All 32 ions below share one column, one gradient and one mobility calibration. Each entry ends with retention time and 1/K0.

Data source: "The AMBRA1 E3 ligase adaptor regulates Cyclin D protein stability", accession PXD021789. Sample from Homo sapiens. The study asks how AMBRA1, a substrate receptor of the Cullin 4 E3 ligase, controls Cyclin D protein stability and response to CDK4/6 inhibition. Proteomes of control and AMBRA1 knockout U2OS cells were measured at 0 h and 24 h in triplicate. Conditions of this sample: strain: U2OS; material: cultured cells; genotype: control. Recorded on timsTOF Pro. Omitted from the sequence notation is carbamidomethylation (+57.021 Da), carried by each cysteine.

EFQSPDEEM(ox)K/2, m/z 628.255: 6.2 min, 1/K0 0.894
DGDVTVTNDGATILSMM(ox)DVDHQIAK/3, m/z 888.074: 23.8 min, 1/K0 1.089
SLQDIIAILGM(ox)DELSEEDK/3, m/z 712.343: 36.8 min, 1/K0 0.955
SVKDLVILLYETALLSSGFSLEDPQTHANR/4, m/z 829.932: 46.1 min, 1/K0 0.997
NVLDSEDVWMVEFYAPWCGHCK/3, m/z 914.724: 34.3 min, 1/K0 1.104
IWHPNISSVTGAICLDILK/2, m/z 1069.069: 32.3 min, 1/K0 1.244
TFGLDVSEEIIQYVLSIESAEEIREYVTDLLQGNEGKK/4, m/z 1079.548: 46.9 min, 1/K0 1.228
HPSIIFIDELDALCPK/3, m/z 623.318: 30.9 min, 1/K0 0.924
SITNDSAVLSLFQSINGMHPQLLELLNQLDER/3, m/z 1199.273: 45.0 min, 1/K0 1.169
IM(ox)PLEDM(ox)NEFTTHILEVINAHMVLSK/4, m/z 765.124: 36.8 min, 1/K0 0.979
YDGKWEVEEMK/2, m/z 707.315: 14.3 min, 1/K0 0.977
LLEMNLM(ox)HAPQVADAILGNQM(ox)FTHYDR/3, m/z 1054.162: 28.7 min, 1/K0 1.252
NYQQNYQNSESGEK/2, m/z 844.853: 4.7 min, 1/K0 1.041
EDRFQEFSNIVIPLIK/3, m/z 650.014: 32.2 min, 1/K0 0.933
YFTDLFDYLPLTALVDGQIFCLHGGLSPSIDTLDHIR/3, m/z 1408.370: 46.8 min, 1/K0 1.229
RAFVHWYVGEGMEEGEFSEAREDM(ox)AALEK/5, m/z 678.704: 22.3 min, 1/K0 0.952
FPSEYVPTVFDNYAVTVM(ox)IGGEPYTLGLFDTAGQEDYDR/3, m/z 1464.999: 40.3 min, 1/K0 1.249
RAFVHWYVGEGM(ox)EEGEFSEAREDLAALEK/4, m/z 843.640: 25.5 min, 1/K0 1.077
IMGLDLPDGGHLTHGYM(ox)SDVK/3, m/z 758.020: 21.4 min, 1/K0 0.937
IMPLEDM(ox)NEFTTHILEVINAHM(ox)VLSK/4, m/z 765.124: 35.0 min, 1/K0 0.987
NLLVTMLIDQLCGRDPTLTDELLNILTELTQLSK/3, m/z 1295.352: 47.1 min, 1/K0 1.203
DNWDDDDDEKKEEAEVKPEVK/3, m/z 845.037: 11.7 min, 1/K0 1.035
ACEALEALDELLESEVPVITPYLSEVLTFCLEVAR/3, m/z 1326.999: 47.1 min, 1/K0 1.237
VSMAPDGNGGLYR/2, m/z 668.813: 13.7 min, 1/K0 0.959
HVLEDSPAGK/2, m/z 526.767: 12.3 min, 1/K0 0.870
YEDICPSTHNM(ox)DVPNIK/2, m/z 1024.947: 14.9 min, 1/K0 1.168
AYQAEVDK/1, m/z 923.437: 11.5 min, 1/K0 1.256
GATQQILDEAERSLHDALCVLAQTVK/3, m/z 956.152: 44.4 min, 1/K0 1.099
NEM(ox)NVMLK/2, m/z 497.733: 7.8 min, 1/K0 0.865
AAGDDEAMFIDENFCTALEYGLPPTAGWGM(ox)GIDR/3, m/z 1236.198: 37.5 min, 1/K0 1.178
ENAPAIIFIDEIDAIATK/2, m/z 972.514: 40.6 min, 1/K0 1.188
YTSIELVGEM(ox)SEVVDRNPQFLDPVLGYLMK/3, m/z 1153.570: 36.8 min, 1/K0 1.143